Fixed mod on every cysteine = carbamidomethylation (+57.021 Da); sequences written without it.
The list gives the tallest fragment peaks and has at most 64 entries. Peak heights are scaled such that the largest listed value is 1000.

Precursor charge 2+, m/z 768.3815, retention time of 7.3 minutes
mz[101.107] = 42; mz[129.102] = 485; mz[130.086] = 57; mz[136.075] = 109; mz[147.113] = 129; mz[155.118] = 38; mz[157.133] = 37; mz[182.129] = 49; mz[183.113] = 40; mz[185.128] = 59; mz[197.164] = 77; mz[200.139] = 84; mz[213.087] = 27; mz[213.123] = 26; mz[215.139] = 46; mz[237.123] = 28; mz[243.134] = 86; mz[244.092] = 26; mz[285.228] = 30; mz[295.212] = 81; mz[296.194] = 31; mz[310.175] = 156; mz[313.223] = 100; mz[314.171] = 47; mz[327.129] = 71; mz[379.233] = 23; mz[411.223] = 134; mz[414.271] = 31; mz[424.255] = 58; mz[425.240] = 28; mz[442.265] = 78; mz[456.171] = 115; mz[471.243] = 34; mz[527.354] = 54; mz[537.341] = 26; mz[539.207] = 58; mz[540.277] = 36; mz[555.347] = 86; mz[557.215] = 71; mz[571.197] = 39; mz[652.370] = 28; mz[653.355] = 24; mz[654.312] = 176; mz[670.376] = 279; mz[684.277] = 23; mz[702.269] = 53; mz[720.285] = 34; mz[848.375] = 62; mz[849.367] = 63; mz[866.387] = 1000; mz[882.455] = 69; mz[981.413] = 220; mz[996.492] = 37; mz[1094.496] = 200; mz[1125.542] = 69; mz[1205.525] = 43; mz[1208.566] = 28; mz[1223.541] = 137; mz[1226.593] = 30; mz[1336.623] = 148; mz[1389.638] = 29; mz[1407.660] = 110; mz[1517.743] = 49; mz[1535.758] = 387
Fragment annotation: {"y7": 866.387, "y1-H2O": 129.102, "precursor": 1535.758, "b6": 670.376, "y8": 981.413, "y9": 1094.496, "y5": 654.312, "y2": 310.175, "y11": 1336.623, "y10": 1223.541, "y3": 411.223, "y1": 147.113, "int. PDNE": 456.171, "y12": 1407.660, "immonium Y": 136.075, "b3": 313.223, "b5": 555.347, "int. LE": 243.134, "b2": 200.139, "b3-H2O": 295.212, "b4": 442.265, "int. PDNET": 557.215, "int. PDN": 327.129, "b8": 882.455, "b10": 1125.542, "y7-NH3": 849.367, "y7-H2O": 848.375, "int. AL": 185.128, "b4-H2O": 424.255, "y1-NH3": 130.086, "a5": 527.354, "b2-H2O": 182.129, "int. ALE": 314.171, "int. LE-CO": 215.139, "y10-H2O": 1205.525, "a1": 101.107, "b2-NH3": 183.113, "int. AL-CO": 157.133, "b9": 996.492, "int. LELD": 471.243, "int. PDNETY": 720.285, "a4": 414.271, "b3-NH3": 296.194, "b11": 1226.593, "a3": 285.228, "b12": 1389.638, "b4-NH3": 425.240, "b6-H2O": 652.370, "b11-H2O": 1208.566, "int. DP": 213.087, "b5-H2O": 537.341, "int. NE": 244.092, "b6-NH3": 653.355}
Assignment: KALELDPDNETYK [0.99]
Modifications: none
Molecular formula: C67H106N16O25
Theoretical neutral mass: 1534.7515 Da
Share of listed intensity explained: 93%
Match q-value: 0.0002
Residues whose order the peaks leave open: P7-D8

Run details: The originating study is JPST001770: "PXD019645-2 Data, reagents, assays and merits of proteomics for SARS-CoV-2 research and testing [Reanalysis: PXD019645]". Proteins were cut into peptides with trypsin. Acquisition was done on Orbitrap Fusion Lumos.